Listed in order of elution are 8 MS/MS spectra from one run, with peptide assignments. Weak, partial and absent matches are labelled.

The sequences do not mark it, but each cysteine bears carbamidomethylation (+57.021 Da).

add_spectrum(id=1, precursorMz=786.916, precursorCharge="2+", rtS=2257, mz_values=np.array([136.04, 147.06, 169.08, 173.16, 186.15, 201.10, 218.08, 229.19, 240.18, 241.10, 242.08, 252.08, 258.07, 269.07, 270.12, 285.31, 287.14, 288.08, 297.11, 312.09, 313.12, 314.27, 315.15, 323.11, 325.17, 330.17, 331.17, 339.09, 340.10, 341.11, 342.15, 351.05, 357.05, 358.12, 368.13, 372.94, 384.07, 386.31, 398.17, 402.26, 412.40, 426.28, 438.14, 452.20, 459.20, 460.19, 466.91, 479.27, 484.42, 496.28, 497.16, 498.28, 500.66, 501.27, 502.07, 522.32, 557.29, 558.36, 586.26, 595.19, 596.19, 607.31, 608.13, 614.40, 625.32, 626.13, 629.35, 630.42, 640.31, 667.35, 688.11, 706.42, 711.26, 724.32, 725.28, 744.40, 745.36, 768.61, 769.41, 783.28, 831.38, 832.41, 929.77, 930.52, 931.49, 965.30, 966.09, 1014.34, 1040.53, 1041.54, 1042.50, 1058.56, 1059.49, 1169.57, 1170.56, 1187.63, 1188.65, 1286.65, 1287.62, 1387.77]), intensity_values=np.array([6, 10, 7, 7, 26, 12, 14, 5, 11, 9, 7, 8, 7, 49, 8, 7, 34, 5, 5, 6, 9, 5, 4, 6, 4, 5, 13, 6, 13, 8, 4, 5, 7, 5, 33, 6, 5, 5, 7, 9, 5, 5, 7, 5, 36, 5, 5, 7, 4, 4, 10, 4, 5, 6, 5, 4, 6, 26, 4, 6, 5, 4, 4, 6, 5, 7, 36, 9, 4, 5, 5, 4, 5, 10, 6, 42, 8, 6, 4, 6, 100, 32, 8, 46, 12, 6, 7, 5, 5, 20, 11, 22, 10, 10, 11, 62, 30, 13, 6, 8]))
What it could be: {"GQTVEQVSN(deam)AVGALAK": 0.98}
Labelled peaks:
831.38,y9
1187.63,y12
269.07,b3-H2O
930.52,y10
744.40,y8
629.35,y7
459.20,y5
287.14,b3
368.13,b4-H2O
832.41,y9 isotope
1188.65,y12 isotope
186.15,b2
558.36,y6
1058.56,y11
1041.54,y11-NH3
218.08,y2
331.17,y3
1286.65,y13
201.10,y2-NH3
931.49,y10 isotope
1042.50,y11-NH3 isotope
1170.56,y12-NH3
724.32,b7-H2O
497.16,b5-H2O
1169.57,y12-H2O
147.06,y1
1059.49,y11 isotope
630.42,y7 isotope
313.12,y3-H2O
402.26,y4
1387.77,y14
745.36,y8 isotope
169.08,b2-NH3
1287.62,y13 isotope
1040.53,y11-H2O
386.31,b4
625.32,b6-H2O
460.19,y5 isotope

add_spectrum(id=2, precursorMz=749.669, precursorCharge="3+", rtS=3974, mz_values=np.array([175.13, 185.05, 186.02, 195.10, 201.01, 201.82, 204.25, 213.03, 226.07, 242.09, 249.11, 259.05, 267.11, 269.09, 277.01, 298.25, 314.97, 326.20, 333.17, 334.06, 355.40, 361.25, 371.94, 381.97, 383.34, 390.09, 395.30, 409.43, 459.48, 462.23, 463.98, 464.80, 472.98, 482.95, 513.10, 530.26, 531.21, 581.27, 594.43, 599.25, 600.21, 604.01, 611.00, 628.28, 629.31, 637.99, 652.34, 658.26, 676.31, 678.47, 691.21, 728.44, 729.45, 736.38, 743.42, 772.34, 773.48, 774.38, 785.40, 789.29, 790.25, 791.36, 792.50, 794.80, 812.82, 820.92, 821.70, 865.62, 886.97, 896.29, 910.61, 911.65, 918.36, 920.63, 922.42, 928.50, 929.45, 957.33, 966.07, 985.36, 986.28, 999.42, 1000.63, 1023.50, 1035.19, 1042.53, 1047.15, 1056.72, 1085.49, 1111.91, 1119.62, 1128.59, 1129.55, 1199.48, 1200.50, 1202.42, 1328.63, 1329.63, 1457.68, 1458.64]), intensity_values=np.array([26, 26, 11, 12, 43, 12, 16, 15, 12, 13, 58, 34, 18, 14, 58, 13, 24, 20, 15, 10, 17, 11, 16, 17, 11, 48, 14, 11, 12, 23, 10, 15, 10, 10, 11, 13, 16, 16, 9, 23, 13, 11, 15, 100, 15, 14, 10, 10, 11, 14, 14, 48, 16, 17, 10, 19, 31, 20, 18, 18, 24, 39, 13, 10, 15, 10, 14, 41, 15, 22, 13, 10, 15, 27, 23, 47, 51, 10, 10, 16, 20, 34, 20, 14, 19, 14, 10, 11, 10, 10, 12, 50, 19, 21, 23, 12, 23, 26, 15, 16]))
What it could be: unknown

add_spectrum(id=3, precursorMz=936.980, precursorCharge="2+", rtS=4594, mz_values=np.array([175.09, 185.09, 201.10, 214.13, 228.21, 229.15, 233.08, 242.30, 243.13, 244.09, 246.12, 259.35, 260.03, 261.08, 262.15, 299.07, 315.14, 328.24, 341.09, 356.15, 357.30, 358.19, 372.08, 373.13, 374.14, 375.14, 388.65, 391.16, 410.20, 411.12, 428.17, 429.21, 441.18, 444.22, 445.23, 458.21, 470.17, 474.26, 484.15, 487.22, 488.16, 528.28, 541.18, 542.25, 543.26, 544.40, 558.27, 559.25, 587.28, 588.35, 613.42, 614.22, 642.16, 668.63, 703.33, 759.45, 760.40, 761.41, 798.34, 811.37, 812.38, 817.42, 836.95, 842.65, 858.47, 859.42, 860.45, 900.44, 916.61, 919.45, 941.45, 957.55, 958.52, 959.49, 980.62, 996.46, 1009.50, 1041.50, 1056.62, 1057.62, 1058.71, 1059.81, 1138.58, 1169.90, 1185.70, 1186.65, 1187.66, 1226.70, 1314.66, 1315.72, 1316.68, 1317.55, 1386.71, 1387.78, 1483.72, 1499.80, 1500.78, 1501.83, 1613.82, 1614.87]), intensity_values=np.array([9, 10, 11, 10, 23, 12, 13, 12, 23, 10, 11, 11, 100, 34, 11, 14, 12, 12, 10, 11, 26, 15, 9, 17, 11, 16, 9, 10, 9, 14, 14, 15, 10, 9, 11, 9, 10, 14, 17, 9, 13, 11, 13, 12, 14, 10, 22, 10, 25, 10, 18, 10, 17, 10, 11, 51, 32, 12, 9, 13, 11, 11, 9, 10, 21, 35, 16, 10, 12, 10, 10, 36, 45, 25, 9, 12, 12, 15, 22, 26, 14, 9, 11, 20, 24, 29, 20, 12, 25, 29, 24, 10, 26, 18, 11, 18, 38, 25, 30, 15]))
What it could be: no confident match

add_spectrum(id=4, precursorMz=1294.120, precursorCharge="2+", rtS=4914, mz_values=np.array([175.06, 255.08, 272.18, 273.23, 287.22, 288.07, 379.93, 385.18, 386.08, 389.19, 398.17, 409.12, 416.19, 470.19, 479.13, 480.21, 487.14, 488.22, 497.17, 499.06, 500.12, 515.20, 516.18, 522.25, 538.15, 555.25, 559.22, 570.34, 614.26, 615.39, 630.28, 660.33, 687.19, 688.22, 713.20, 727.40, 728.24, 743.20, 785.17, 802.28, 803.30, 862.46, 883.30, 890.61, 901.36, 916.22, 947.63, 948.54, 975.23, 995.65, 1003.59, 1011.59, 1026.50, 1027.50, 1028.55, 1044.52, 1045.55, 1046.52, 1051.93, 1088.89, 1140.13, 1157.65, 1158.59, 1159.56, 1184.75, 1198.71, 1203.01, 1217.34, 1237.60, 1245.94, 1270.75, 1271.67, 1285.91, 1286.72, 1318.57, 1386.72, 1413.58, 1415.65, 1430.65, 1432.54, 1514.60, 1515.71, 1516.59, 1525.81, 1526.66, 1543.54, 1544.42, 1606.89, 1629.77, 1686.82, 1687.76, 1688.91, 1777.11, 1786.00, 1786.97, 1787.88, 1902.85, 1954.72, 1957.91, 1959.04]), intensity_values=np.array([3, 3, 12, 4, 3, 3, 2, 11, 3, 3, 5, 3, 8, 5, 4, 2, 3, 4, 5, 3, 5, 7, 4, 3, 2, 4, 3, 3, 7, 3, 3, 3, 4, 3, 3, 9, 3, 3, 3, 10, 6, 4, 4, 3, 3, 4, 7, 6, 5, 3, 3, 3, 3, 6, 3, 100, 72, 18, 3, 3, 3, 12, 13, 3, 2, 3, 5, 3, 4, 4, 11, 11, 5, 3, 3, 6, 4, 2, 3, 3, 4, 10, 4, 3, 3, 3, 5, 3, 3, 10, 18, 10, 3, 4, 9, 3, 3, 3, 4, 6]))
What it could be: {"TGAGEVN(deam)GDVGDEDLLPGYLNDIPR": 0.90}
Labelled peaks:
1044.52,y9
1045.55,y9 isotope
272.18,y2
1157.65,y10
1270.75,y11
385.18,y3
1271.67,y11 isotope
1686.82,y15
1515.71,a16
802.28,b9
727.40,y6
416.19,b5
515.20,b6
614.26,y5
947.63,y8
1027.50,y9-NH3
803.30,b9 isotope
398.17,b5-H2O
500.12,y4
497.17,b6-H2O
883.30,b10-H2O
687.19,b8
1786.00,y16
1413.58,b15-NH3
1957.91,y18
255.08,y2-NH3
1543.54,b16
630.28,b7
1028.55,y9-NH3 isotope
901.36,b10
615.39,y5 isotope
175.06,y1
728.24,y6 isotope
1026.50,y9-H2O
1629.77,y14
1430.65,b15
386.08,y3 isotope
890.61,y7
287.22,b4

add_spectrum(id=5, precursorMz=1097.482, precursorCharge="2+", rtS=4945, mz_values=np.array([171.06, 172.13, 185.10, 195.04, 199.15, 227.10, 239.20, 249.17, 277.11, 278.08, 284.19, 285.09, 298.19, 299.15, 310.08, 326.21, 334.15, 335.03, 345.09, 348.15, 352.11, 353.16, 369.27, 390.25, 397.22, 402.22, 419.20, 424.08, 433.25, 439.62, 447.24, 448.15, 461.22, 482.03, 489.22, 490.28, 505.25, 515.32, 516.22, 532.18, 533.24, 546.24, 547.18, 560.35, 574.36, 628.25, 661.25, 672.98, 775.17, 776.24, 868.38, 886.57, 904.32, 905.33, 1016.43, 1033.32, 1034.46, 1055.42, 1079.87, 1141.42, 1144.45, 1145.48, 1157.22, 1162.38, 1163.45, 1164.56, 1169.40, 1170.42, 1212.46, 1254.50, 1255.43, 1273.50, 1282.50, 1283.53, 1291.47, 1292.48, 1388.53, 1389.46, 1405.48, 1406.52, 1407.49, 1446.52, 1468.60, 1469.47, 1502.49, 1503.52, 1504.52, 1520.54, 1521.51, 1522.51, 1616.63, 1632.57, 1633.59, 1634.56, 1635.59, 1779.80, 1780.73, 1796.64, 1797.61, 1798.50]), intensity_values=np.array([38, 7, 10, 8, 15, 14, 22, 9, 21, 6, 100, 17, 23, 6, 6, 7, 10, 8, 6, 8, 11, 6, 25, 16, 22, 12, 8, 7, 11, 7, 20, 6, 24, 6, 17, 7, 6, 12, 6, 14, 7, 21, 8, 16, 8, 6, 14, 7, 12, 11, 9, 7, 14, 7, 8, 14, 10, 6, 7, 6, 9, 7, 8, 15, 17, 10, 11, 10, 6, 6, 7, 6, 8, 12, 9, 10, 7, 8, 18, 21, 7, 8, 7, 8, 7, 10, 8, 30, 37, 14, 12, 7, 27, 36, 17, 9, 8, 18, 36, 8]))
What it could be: {"VALLYLDN(deam)EEEENDGHWF": 0.55, "VALLYLDNEEEEN(deam)DGHWF": 0.25, "VALLYLDNEEEENDGHWF picked at isotope +1": 0.10}
Labelled peaks, taking the likeliest candidate:
284.19,b3
171.06,b2
1521.51,y12
1797.61,y14
1634.56,y13
369.27,a4
397.22,b4
1406.52,y11
546.24,y4
489.22,y3
1635.59,y13 isotope
560.35,b5
1162.38,y9
904.32,y7
1033.32,y8
661.25,y5
1522.51,y12 isotope
775.17,y6
1616.63,y13-H2O
352.11,y2
334.15,y2-H2O
1503.52,y12-H2O
1034.46,y8 isotope
1291.47,y10
1144.45,y9-H2O or b10-NH3
1798.50,y14 isotope
1389.46,y11-NH3
1016.43,y8-NH3
547.18,y4 isotope
905.33,y7 isotope
490.28,y3 isotope
1388.53,y11-H2O
1407.49,y11 isotope
886.57,b8-NH3

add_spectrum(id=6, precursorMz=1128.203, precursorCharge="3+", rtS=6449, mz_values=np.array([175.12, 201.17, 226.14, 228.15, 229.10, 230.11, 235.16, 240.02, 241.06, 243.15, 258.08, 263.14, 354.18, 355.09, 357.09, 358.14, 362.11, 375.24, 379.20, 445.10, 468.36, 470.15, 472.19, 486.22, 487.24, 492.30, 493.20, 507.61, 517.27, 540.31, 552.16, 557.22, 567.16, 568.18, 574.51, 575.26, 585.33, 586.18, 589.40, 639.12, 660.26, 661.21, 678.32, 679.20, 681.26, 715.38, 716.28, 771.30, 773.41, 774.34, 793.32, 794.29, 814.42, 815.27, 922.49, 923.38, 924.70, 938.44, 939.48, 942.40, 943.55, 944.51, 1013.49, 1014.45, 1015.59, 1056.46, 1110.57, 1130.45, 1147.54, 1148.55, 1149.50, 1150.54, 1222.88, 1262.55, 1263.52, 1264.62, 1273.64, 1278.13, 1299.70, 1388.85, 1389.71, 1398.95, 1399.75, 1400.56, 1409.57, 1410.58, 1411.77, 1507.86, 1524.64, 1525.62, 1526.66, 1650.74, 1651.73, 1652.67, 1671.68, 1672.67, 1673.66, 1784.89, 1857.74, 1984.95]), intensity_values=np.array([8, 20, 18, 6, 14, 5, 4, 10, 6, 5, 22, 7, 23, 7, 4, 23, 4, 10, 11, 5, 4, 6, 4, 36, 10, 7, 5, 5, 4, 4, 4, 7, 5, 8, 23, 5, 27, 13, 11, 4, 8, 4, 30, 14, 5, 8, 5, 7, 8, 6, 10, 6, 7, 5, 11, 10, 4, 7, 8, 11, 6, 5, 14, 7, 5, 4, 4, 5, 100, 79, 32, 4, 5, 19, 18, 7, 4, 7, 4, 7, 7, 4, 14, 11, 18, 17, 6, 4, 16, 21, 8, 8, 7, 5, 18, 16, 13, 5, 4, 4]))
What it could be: {"DIEQVPQQPTYVQALFDFDPQEDGELGFR picked at isotope +1": 0.85, "none of these": 0.15}
Labelled peaks:
1147.54,y10
1148.55,y10 isotope
486.22,b4
678.32,y6
585.33,b5
574.51,y10^2
358.14,b3
201.17,a2
1262.55,y11
1671.68,y14
1263.52,y11 isotope
1409.57,y12
1410.58,y12 isotope
1672.67,y14 isotope
1524.64,y13
679.20,y6 isotope
229.10,b2
586.18,b5 isotope
922.49,y8
379.20,y3
793.32,y7
487.24,b4 isotope
568.18,b5-NH3
660.26,y6-H2O
175.12,y1
938.44,b8
492.30,y4
794.29,y7 isotope
1130.45,y10-NH3
1784.89,y15
661.21,y6-H2O isotope
1299.70,b11

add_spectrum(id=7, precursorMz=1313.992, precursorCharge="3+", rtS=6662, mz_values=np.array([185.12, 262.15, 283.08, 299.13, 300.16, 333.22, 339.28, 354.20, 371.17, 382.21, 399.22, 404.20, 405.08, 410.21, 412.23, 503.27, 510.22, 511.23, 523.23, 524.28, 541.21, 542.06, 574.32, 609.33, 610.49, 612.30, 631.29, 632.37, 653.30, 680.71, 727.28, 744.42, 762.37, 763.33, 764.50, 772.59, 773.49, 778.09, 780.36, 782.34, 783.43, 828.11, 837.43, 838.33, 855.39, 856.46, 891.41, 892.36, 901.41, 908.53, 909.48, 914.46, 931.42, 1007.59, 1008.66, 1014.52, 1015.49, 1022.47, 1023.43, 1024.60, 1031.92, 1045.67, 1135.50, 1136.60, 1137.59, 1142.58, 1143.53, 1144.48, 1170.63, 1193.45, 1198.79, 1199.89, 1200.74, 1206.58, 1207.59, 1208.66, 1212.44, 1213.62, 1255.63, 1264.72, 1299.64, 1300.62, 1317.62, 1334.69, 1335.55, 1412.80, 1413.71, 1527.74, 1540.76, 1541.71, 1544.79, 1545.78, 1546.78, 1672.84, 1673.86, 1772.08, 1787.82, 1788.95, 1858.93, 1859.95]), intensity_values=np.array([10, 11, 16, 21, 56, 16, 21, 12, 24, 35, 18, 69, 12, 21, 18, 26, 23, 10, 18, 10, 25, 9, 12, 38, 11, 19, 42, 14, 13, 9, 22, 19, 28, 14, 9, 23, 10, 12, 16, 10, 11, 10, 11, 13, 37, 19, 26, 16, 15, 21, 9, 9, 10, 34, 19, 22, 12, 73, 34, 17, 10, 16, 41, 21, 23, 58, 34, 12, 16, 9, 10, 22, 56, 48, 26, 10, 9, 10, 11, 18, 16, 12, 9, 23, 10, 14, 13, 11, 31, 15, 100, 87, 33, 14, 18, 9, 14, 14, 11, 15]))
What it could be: {"AIDVPGQVQVYELQPSNLEADQPLQAIMEMGAVAADK picked at isotope +1": 0.50, "AIDVPGQVQVYELQPSNLEADQ(deam)PLQAIMEMGAVAADK": 0.20, "AIDVPGQVQVYELQPSNLEADQPLQ(deam)AIMEMGAVAADK": 0.10, "AIDVPGQVQVYELQPSN(deam)LEADQPLQAIMEMGAVAADK": 0.05, "none of these": 0.15}
Labelled peaks, taking the likeliest candidate:
1544.79,y15
1545.78,y15 isotope
1022.47,y10
404.20,y4
1142.58,a11 or y22-H2O^2
300.16,b3
1206.58,y12
631.29,y7
1135.50,y11
1023.43,y10 isotope
1007.59,b10
1540.76,b14
762.37,y8
891.41,y9
1207.59,y12 isotope
503.27,y5
371.17,a4
1334.69,y13
908.53,b9
1136.60,y11 isotope
1008.66,b10 isotope
399.22,b4
1673.86,y16 isotope
333.22,y3
1170.63,b11
1299.64,b12
892.36,y9 isotope
780.36,b8
1541.71,b14 isotope
1859.95,y18 isotope
632.37,y7 isotope
1787.82,y17
1788.95,y17 isotope
763.33,y8 isotope
1672.84,y16
1412.80,b13
653.30,a7
1413.71,b13 isotope
574.32,y6
1300.62,b12 isotope
405.08,y4 isotope
1858.93,y18
1527.74,y15-NH3
262.15,y2
185.12,b2
1335.55,y13 isotope
909.48,b9 isotope
1317.62,y13-NH3

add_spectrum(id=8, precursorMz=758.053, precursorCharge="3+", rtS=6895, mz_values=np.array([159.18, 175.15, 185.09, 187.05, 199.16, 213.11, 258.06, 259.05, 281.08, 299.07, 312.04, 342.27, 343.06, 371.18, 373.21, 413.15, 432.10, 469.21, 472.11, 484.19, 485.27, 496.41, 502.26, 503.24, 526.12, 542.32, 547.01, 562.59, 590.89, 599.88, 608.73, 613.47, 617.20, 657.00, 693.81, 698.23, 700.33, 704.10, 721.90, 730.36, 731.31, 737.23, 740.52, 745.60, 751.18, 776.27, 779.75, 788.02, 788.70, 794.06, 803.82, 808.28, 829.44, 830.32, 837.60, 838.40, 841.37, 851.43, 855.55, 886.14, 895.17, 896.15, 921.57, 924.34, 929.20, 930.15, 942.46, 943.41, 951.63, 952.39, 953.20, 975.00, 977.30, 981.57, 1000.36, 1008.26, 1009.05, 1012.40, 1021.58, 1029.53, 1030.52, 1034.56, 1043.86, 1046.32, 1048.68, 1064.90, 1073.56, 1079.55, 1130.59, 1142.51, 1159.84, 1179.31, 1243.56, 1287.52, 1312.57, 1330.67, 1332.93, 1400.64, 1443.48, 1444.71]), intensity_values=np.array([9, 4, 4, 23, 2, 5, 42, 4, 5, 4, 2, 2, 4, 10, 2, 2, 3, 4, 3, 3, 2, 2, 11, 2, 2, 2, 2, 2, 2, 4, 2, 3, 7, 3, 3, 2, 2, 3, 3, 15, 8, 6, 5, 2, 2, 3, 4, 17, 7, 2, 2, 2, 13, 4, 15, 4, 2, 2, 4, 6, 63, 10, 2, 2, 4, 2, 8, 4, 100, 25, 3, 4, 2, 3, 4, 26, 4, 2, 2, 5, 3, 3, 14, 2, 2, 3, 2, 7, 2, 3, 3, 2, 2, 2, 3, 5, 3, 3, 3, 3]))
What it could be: unknown

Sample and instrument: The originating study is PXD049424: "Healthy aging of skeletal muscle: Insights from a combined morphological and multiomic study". Species: Homo sapiens. enzyme=trypsin. Instrument: Orbitrap Fusion Lumos, HCD. MS2 resolution: low (0.5 m/z tolerance).